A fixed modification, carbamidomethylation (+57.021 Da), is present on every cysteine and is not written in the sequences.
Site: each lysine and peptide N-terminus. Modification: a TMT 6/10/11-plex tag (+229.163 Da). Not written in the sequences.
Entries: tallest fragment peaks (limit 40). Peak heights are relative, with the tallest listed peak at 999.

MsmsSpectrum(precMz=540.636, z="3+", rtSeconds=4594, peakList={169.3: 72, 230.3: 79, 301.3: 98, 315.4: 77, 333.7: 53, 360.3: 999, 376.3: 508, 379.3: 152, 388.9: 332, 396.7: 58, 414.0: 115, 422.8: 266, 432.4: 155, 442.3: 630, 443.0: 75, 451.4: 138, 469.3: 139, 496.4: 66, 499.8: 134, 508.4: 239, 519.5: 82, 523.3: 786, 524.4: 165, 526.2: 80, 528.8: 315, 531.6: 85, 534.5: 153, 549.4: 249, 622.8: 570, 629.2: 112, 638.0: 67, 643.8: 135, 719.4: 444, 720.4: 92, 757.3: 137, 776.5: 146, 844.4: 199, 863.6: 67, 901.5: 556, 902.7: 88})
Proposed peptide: APACQSGPVFK, confident, 99%
Modified residues: only the fixed ones
Intensity explained: 82%
Bond coverage: 9 of 10
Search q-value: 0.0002
Source protein: NAD(P) transhydrogenase, mitochondrial (PAPYR_8461, B0F474)
Observed mass: 1618.886 Da
Residues whose order the peaks leave open: P2-A3
Assignments:
mz,ion
376.3,y1
523.3,y2
719.4,y4
360.3,y4++
776.5,y5
388.9,y5++
863.6,y6
432.4,y6++
496.4,y7++
301.3,b1
469.3,b3
629.2,b4
315.4,b4++
757.3,b5
379.3,b5++
844.4,b6
422.8,b6++
901.5,b7
451.4,b7++
499.8,b8++
549.4,b9++
622.8,b10++
414.0,b6-H2O++
442.3,b7-H2O++
524.4,y2 13C
720.4,y4 13C

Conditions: The sample was obtained from Paratrimastix pyriformis. The sample: material: cells; tmt channels: differential centrifugation subcellular fractions (LOPIT). enzyme=trypsin. The instrument was Orbitrap Fusion, and the fragmentation method was CID. Fragment m/z values are accurate only to about 0.5.